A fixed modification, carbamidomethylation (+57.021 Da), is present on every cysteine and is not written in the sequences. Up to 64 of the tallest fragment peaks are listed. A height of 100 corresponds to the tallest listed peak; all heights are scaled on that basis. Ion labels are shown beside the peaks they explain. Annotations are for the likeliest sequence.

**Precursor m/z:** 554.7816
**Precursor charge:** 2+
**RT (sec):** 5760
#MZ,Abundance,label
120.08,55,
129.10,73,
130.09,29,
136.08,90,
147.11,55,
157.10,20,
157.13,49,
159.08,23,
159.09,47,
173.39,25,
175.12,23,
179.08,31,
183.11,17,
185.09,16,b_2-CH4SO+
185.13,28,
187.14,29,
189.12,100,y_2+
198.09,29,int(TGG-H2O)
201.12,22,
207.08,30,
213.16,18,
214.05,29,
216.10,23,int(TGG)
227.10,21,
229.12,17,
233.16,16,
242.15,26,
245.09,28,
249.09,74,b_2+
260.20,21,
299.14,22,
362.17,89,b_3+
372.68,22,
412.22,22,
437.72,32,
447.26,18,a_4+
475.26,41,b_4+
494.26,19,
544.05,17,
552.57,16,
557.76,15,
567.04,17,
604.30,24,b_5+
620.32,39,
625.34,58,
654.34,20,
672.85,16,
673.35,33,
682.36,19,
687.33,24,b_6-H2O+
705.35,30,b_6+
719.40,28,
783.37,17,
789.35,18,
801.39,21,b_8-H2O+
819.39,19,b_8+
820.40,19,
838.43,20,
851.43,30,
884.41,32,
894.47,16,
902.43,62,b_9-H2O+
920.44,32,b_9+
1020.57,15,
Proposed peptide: TM(+15.99)LLETGGTIG
Certainty: uncertain, 50%
Could also be: TM(+15.99)LLETGGTLG (uncertain, 50%)
Neutral mass: 1107.549 Da

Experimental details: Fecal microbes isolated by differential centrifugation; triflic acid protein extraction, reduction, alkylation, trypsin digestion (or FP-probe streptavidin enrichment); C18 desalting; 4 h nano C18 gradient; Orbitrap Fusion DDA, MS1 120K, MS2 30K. Sample details: organism: human gut microbiota; material: fecal microbes (stool). The peptides result from digestion with trypsin. MS/MS on Orbitrap Fusion, fragmentation by HCD.